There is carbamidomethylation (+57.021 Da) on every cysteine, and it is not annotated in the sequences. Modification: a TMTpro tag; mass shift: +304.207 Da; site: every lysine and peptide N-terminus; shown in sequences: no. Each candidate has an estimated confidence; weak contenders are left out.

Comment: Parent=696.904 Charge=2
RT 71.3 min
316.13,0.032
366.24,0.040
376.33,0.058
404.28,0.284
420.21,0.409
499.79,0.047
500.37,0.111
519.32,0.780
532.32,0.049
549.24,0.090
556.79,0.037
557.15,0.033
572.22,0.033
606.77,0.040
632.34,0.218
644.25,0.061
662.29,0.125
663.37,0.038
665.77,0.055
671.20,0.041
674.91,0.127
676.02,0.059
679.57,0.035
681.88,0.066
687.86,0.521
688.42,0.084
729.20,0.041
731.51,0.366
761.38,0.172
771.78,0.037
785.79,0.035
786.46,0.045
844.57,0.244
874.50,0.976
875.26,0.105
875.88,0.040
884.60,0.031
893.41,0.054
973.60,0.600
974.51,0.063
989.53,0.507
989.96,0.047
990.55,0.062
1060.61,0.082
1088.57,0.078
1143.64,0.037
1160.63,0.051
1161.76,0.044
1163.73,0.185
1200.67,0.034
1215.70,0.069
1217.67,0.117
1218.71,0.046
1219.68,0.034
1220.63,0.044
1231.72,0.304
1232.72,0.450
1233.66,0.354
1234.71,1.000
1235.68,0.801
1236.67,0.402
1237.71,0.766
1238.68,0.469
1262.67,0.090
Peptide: VDIVIESTGR
Match confidence: 99%
Elemental formula: C54[13C]7H106N14[15N]2O20
Explained intensity: 47%
Protein: NAD-dependent glyceraldehyde-3-phosphate dehydrogenase (KY5_7208, A0A291QL37)
Assigned peaks:
316.13: y3-NH3
376.33: a1
404.28: b1
420.21: y4
519.32: b2
532.32: y5-NH3
549.24: y5
632.34: b3
644.25: y6-H2O
662.29: y6
663.37: y6 M+1
687.86: p-H2O^2
731.51: b4
761.38: y7
844.57: b5
874.50: y8
973.60: b6
974.51: b6 M+1
989.53: y9
1060.61: b7
1143.64: b8-H2O
1200.67: b9-H2O
1218.71: b9
1219.68: b9 M+1

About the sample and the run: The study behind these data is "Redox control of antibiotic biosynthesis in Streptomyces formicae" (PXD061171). Material from Streptomyces formicae was analysed. Sample conditions: material: whole-cell biomass; medium: SFM agar; time: 5 days growth. The digesting enzyme was trypsin. Instrument: Orbitrap Eclipse, CID. Low-resolution MS/MS; allow 0.5 m/z on fragment masses.